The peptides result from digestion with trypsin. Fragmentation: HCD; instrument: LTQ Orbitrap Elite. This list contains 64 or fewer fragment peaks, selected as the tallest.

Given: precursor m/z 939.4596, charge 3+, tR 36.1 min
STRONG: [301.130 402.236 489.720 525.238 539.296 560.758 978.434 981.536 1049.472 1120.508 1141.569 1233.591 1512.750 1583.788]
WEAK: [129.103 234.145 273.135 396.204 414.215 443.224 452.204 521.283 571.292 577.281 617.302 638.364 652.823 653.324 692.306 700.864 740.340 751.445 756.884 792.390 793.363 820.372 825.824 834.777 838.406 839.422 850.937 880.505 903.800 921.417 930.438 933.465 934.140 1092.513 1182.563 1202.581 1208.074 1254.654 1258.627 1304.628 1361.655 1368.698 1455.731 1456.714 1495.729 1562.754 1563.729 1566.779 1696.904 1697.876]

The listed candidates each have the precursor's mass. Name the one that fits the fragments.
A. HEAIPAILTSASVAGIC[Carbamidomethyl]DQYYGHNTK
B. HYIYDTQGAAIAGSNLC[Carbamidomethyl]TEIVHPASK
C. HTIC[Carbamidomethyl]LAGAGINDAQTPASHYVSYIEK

Selected: B, HYIYDTQGAAIAGSNLC[Carbamidomethyl]TEIVHPASK. The matched b and y ions number 0 for A, 34 for B and 0 for C.

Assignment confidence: almost certain, 99%
Peaks accounted for: b10 at 1120.508 | y4 at 402.236 | b8^2 at 489.720 | y10 at 1141.569 | b9^2 at 525.238 | y14 at 1512.750 | b2 at 301.130 | y15 at 1583.788 | y5 at 539.296 | b10^2 at 560.758 | b11 at 1233.591 | b9 at 1049.472 | y9 at 981.536 | b8 at 978.434 | y11 at 1254.654 | a2 at 273.135 | y6 at 638.364 | b12 at 1304.628 | b7 at 921.417 | b11^2 at 617.302 | b16^2 at 838.406 | b3 at 414.215 | y13 at 1455.731 | b5 at 692.306 | y7 at 751.445 | y5-H2O at 521.283 | y12 at 1368.698 | b3-H2O at 396.204 | y15^2 at 792.390 | y14-NH3 at 1495.729 | precursor-H2O^3 at 933.465 | y14^2 at 756.884 | b4 at 577.281 | b12^2 13C at 653.324 | y2 at 234.145 | b7-H2O^2 at 452.204 | y24^2 at 1258.627 | y1-H2O at 129.103 | b12^2 at 652.823 | y24^3 at 839.422 | y10^2 at 571.292 | b13 at 1361.655 | a10 at 1092.513 | b22^2 at 1208.074